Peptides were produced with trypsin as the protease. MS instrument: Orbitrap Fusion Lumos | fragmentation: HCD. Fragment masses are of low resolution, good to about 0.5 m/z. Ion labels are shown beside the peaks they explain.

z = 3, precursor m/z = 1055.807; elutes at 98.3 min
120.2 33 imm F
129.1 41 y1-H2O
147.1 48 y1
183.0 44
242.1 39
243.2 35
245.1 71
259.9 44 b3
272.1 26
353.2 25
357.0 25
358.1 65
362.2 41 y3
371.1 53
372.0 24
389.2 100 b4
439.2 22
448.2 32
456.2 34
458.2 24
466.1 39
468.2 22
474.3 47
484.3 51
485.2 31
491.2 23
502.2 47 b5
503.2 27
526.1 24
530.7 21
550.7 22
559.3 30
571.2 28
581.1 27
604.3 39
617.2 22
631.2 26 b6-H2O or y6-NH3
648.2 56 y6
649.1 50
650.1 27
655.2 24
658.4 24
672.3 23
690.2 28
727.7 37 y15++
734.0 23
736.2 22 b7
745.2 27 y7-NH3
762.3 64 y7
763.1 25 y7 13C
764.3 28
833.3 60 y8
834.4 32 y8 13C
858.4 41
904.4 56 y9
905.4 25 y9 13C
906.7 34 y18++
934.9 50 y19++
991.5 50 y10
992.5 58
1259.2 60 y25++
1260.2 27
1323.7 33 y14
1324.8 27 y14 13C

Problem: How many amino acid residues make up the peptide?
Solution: Peptide length = 31 residues.

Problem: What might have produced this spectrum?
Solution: GSDELFSTC(+57.02)VSNGPFIMSSSASAANGNDSKK (prob. 99%)

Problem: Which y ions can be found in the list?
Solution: y1, y3, y6, y7, y8, y9, y10, y14, y15, y18, y19 and y25.

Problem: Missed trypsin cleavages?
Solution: 1, on the C-terminal side of K30.

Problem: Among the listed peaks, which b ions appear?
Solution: b3, b4, b5 and b7.

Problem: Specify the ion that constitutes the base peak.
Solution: m/z 389.2 corresponds to b4, i.e. the first 4 residues (GSDE), charge 1+.